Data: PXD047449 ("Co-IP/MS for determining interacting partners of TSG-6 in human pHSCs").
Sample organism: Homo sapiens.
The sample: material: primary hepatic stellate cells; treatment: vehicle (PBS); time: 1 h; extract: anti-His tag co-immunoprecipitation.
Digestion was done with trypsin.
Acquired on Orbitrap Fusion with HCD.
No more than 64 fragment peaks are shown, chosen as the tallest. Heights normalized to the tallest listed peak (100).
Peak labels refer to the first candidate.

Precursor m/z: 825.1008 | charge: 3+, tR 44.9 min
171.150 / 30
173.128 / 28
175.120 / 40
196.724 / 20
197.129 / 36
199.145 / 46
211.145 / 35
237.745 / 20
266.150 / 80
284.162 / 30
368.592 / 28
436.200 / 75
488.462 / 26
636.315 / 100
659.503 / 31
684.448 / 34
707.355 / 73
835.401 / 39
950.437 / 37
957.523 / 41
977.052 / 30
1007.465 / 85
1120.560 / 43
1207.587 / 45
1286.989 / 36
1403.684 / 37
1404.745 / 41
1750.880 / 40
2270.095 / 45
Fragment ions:
171.150  a2+
175.120  y1+
197.129  int. PV
199.145  b2+
211.145  int. PL
266.150  int. PVS-H2O
284.162  int. PVS
436.200  y3+
636.315  y5+
707.355  y6+
835.401  y7+
950.437  y8+
957.523  b9+
1007.465  y9+
1120.560  y10+
1207.587  y11+
1403.684  y13+
Call: VVMTQTPLSLPVSLGDQASISC[+71.0371]R
Chance of being right: 99%
PTMs: propionamide on C22
Molecular formula: C105H181N29O35S2
Precursor mass error: +3.6 ppm
Share of listed intensity explained: 70%
Backbone bonds with an ion: 12 of 22